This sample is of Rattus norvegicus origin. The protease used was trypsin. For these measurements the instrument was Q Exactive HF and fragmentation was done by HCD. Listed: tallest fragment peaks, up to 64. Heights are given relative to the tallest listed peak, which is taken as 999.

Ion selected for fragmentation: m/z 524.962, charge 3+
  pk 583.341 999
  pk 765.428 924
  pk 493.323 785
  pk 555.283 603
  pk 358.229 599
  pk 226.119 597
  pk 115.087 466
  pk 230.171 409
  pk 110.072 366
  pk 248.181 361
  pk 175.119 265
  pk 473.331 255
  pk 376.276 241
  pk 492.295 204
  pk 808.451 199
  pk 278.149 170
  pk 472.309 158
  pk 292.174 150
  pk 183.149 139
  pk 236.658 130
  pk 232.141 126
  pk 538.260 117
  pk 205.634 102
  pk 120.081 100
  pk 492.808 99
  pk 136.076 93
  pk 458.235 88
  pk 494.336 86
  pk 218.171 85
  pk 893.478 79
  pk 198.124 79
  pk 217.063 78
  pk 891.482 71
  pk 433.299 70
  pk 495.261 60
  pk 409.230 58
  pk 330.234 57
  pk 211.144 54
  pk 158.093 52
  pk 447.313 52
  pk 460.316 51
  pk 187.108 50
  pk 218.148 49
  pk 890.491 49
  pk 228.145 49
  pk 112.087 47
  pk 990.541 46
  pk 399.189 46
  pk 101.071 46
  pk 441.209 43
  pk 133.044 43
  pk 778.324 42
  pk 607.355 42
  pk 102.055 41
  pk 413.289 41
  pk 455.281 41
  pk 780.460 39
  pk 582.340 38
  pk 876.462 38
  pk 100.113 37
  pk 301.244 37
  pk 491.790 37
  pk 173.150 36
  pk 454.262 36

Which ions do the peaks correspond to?
- y1, 175.12
- y2, 232.14
- y4, 458.24
- y5++, 278.15
- y7, 765.43
- y8, 893.48
- y9, 990.54
- b1, 358.23
- b2, 455.28
- b3, 583.34
- b5, 808.45
- y1-NH3, 158.09
- y4-NH3, 441.21
- y5-NH3, 538.26
- y8-NH3, 876.46
- a1, 330.23
- a5, 780.46
- internal-PL-CO, 183.15
- internal-PQ-CO, 198.12
- internal-PL, 211.14
- internal-PQ, 226.12
- immonium Q, 101.07
- immonium E, 102.06
- immonium R-NH3, 112.09
- intact tag, 230.17

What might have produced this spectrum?
[+229.1629]-QPQPQPLPPEGR - near certain, 99%